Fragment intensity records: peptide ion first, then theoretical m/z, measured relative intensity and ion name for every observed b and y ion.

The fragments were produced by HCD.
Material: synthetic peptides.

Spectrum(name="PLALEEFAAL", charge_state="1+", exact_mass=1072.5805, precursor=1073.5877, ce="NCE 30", mzs=[203.139, 211.144, 274.176, 282.181, 395.265, 524.308, 653.350, 800.419, 871.456, 942.493], intensities=[20, 300, 20, 1000, 390, 460, 590, 290, 240, 90], ion=["y_2+", "b_2+", "y_3+", "b_3+", "b_4+", "b_5+", "b_6+", "b_7+", "b_8+", "b_9+"])

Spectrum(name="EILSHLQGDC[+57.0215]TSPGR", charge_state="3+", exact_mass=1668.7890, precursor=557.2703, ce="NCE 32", mzs=[165.100, 175.119, 208.616, 232.140, 243.134, 329.193, 339.155, 416.225, 517.273, 580.309, 614.280, 657.796, 677.304, 693.393, 714.338, 770.880, 792.331, 849.352, 977.411, 993.500, 1090.495], intensities=[160, 170, 30, 80, 150, 1000, 80, 1000, 880, 30, 350, 290, 480, 100, 510, 60, 150, 460, 340, 30, 240], ion=["y_3++", "y_1+", "y_4++", "y_2+", "b_2+", "y_3+", "y_6++", "y_4+", "y_5+", "b_5+", "y_11++", "y_12++", "y_6+", "b_6+", "y_13++", "y_14++", "y_7+", "y_8+", "y_9+", "b_9+", "y_10+"])

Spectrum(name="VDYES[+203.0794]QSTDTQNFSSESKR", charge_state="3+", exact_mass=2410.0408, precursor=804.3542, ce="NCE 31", mzs=[175.119, 215.103, 378.166, 390.246, 507.209, 519.289, 592.289, 606.321, 693.353, 743.842, 807.871, 840.421, 954.464, 1082.522, 1183.570, 1298.597, 1399.645, 1486.677], intensities=[500, 390, 250, 180, 460, 150, 120, 250, 560, 540, 250, 680, 570, 600, 1000, 500, 260, 740], ion=["y_1+", "b_2+", "b_3+", "y_3+", "b_4+", "y_4+", "y_10++", "y_5+", "y_6+", "y_13++", "y_14++", "y_7+", "y_8+", "y_9+", "y_10+", "y_11+", "y_12+", "y_13+"])

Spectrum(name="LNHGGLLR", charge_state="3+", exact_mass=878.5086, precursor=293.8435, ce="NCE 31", mzs=[175.119, 228.134, 288.203, 326.698, 365.193, 383.720, 401.287, 458.309, 479.236, 515.330, 652.389], intensities=[700, 130, 390, 380, 30, 30, 60, 220, 30, 1000, 30], ion=["y_1+", "b_2+", "y_2+", "y_6++", "b_3+", "y_7++", "y_3+", "y_4+", "b_5+", "y_5+", "y_6+"])

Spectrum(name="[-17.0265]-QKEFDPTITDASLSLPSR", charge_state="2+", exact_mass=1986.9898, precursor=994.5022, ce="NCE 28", mzs=[175.119, 240.134, 262.151, 359.204, 369.177, 472.288, 516.245, 559.320, 631.272, 672.404, 679.370, 728.325, 759.436, 829.373, 830.473, 942.457, 945.500, 1043.504, 1046.548, 1158.531, 1159.632, 1229.568, 1260.679, 1357.732, 1429.685, 1472.759, 1619.828, 1629.801, 1748.870], intensities=[20, 90, 10, 290, 110, 80, 140, 110, 820, 50, 90, 20, 100, 70, 180, 160, 130, 30, 490, 70, 140, 20, 60, 1000, 10, 120, 30, 20, 10], ion=["y_1+", "b_2+", "y_2+", "y_3+", "b_3+", "y_4+", "b_4+", "y_5+", "b_5+", "y_6+", "y_13++", "b_6+", "y_7+", "b_7+", "y_8+", "b_8+", "y_9+", "b_9+", "y_10+", "b_10+", "y_11+", "b_11+", "y_12+", "y_13+", "b_13+", "y_14+", "y_15+", "b_15+", "y_16+"])

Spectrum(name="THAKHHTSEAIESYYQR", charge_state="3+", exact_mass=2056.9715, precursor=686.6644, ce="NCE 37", mzs=[175.119, 239.114, 303.178, 310.151, 356.686, 407.209, 438.246, 450.725, 466.241, 515.254, 550.765, 575.305, 607.307, 629.304, 671.829, 712.364, 715.345, 716.336, 742.344, 810.874, 813.411, 845.379, 874.921, 910.440, 958.463, 1029.500, 1100.523, 1158.543, 1245.575, 1346.622, 1483.681], intensities=[240, 1000, 80, 240, 70, 50, 30, 40, 150, 100, 220, 70, 40, 150, 20, 50, 20, 610, 70, 30, 10, 710, 20, 40, 280, 260, 30, 130, 280, 230, 80], ion=["y_1+", "b_2+", "y_2+", "b_3+", "b_6++", "b_7++", "b_4+", "b_8++", "y_3+", "y_8++", "b_10++", "b_5+", "b_11++", "y_4+", "b_12++", "b_6+", "b_13++", "y_5+", "y_12++", "y_13++", "b_7+", "y_6+", "y_14++", "y_15++", "y_7+", "y_8+", "b_10+", "y_9+", "y_10+", "y_11+", "y_12+"])